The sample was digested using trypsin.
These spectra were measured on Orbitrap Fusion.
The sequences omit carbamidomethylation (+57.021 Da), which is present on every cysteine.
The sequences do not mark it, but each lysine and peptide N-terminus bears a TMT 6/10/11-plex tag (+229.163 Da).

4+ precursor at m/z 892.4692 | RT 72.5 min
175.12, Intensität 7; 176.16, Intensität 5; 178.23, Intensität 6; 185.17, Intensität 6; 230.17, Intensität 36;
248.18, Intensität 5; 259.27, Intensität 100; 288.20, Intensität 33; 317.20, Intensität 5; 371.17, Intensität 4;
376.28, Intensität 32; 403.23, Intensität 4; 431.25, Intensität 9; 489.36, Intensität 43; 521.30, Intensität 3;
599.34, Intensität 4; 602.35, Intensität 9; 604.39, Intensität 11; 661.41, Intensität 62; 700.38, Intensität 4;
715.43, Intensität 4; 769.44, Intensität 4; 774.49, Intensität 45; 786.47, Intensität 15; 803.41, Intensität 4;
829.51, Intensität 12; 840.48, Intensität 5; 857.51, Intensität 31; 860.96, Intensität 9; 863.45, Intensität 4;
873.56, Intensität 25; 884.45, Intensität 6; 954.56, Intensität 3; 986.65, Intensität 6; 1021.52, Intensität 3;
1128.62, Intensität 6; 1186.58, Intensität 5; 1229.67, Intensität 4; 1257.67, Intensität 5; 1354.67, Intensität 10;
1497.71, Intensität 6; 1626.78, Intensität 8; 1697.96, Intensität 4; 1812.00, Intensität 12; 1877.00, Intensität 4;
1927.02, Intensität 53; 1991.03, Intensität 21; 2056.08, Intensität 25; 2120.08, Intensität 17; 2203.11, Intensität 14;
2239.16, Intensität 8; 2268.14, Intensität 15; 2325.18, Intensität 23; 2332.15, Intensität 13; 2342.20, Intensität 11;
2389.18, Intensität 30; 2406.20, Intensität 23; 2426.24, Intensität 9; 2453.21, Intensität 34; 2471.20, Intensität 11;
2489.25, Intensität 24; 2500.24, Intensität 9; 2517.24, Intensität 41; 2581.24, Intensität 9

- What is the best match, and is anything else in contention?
  1) RSEIAAPSSEM[Oxidation]KNDEM[Oxidation]EGQIVIGDLK (confidence 98%)

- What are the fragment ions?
  y1 at 376.28 | y2 at 489.36 | y3 at 604.39 | y4 at 661.41 | y5 at 774.49 | y6 at 873.56 | y7 at 986.65 | b3 at 602.35 | b4 at 715.43 | b5 at 786.47 | b6 at 857.51 | b7 at 954.56 | b8^2 at 521.30 | b9 at 1128.62 | b10 at 1257.67 | b14 at 1991.03 | b15 at 2120.08 | b19 at 2581.24 | b5-NH3 at 769.44 | b6-NH3 at 840.48 | b12-CH4SO at 1697.96 | b13-CH4SO at 1812.00 | b14-CH4SO at 1927.02 | b15-CH4SO at 2056.08 | b16-CH4SO at 2203.11 | b17-CH4SO at 2332.15 | b18-CH4SO at 2389.18 | b19-CH4SO at 2517.24 | a6 at 829.51 | a10 at 1229.67 | tag ion at 230.17